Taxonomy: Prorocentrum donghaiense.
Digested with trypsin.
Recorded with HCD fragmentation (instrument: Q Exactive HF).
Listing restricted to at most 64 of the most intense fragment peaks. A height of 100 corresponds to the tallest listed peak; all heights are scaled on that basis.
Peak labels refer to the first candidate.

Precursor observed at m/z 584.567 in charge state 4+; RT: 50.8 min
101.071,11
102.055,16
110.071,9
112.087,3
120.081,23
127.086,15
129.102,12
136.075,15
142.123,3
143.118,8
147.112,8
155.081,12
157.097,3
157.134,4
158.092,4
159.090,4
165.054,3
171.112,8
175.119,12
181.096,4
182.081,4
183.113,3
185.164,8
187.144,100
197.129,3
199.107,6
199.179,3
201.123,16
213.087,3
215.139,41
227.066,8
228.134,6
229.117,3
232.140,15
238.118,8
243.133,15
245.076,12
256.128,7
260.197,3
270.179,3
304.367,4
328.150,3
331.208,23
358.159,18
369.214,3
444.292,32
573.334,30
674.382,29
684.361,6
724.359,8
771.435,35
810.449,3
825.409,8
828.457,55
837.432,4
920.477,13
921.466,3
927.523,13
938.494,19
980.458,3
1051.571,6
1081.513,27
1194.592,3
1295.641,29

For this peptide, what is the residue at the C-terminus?
The residue is arginine (R).

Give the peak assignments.
- 102.055: immonium E
- 110.071: immonium H
- 112.087: immonium R-NH3
- 127.086: internal-GP-CO
- 129.102: internal-VG-CO
- 143.118: internal-AV-CO
- 155.081: internal-GP
- 157.097: internal-VG
- 158.092: y1-NH3
- 171.112: internal-AV
- 175.119: y1
- 181.096: internal-PT-H2O
- 183.113: internal-SI-H2O
- 187.144: a2
- 197.129: b2-H2O
- 199.107: internal-PT
- 201.123: internal-SI
- 215.139: b2
- 227.066: internal-ED-H2O
- 229.117: internal-DI
- 232.140: y2
- 238.118: internal-GPT-H2O
- 243.133: internal-LE
- 245.076: internal-ED
- 256.128: internal-GPT
- 270.179: internal-IVG
- 328.150: internal-PTE
- 331.208: y3
- 358.159: internal-LED
- 369.214: b4-H2O
- 444.292: y4
- 573.334: y5
- 674.382: y6
- 771.435: y7
- 810.449: y8-H2O
- 825.409: b8
- 828.457: y8
- 920.477: b9-H2O
- 927.523: y9
- 938.494: b9
- 1051.571: b10
- 1295.641: b12

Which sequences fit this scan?
TLTAVHDSILEDIVGPTEIVGR
Certainty: confident
Also possible: n/a